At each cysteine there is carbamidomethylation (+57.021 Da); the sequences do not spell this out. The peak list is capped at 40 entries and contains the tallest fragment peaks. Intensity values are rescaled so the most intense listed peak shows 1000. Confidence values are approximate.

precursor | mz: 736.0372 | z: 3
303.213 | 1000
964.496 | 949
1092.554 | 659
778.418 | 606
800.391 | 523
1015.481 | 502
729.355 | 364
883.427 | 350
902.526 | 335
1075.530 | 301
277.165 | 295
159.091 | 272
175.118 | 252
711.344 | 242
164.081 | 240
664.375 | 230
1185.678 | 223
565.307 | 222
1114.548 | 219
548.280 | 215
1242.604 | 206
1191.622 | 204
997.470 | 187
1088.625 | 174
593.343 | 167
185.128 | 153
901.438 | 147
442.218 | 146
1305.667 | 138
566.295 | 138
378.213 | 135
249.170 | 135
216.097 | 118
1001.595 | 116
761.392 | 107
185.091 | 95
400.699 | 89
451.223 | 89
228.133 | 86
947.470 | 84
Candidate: [+26.0157]-HLTSTYATNVQWNVFDKR (confidence 0.85)
Mods: an acetaldehyde adduct on the N-terminus
Calculated monoisotopic mass: 2205.0967 Da
Intensity explained: 88%
Protein match: SusC-like TonB-dependent receptor (Fjoh_0736, A5FLZ8)
Location: 546-563
Observed mass: 2205.090 Da
Assigned peaks: imm W = 159.091, b1 = 164.081, y1 = 175.118, int TN = 216.097, int VQ = 228.133, a2 = 249.170, b2 = 277.165, y2 = 303.213, b3 = 378.213, b7^2 = 400.699, b8-H2O^2 = 442.218, b8^2 = 451.223, b5-H2O = 548.280, y4 = 565.307, b5 = 566.295, y5 = 664.375, b6-H2O = 711.344, b6 = 729.355, y6-NH3 = 761.392, y6 = 778.418, b7 = 800.391, b8-H2O = 883.427, b8 = 901.438, y7-NH3 = 947.470, y7 = 964.496, b9-H2O = 997.470, b9 = 1015.481, y8-NH3 = 1075.530, y8 = 1092.554, b10 = 1114.548, y9 = 1191.622, b11 = 1242.604, y10 = 1305.667

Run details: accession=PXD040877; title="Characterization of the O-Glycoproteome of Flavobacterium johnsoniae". The sample was prepared from Flavobacterium johnsoniae UW101. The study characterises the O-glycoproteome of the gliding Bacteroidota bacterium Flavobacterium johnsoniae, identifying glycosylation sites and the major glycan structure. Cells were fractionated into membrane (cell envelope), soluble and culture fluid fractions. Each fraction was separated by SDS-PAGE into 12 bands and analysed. Conditions of this sample: strain: UW101; extract: SDS-PAGE gel bands, trypsin digest. Digestion was done with trypsin. The data come from Orbitrap Fusion Lumos.